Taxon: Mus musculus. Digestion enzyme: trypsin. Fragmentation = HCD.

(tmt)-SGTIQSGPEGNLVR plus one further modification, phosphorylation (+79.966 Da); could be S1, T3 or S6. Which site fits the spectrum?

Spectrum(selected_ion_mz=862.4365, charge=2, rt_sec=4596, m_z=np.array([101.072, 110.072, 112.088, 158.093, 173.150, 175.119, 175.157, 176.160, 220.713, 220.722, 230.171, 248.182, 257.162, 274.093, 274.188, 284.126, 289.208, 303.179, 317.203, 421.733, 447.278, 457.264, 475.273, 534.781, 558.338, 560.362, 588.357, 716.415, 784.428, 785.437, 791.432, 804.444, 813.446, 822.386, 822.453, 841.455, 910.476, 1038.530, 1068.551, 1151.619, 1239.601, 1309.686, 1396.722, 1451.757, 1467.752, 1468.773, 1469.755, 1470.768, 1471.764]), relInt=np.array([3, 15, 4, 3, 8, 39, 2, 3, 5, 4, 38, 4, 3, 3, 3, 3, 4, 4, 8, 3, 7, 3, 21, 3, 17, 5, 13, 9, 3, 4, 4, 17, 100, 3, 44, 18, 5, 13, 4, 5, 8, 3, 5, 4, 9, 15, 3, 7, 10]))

Assigned site S6: (tmt)-SGTIQS(ph)GPEGNLVR. Putting the modification on S6 matches b3 at 475.273, b4 at 588.357 and b5 at 716.415; putting it on T3 does not. Placement on S6 fits b3 at 475.273, b4 at 588.357 and b5 at 716.415; placement on S1 does not.

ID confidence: very high, 99%
Peak annotations: 101.072 (Q immonium) | 112.088 (R-NH3 immonium) | 158.093 (y1-NH3) | 175.119 (y1) | 230.171 (cleaved tag) | 257.162 (y2-NH3) | 274.188 (y2) | 284.126 (GPE internal) | 289.208 (a1) | 317.203 (b1) | 447.278 (a3) | 457.264 (b3-H2O) | 475.273 (b3) | 558.338 (y5) | 560.362 (a4) | 588.357 (b4) | 716.415 (b5) | 784.428 (y7) | 785.437 (b6-H3PO4) | 813.446 (precursor-H3PO4²⁺) | 841.455 (y8) | 910.476 (y9-H3PO4) | 1038.530 (y10-H3PO4) | 1068.551 (b9-H3PO4) | 1151.619 (y11-H3PO4) | 1309.686 (y13-H3PO4)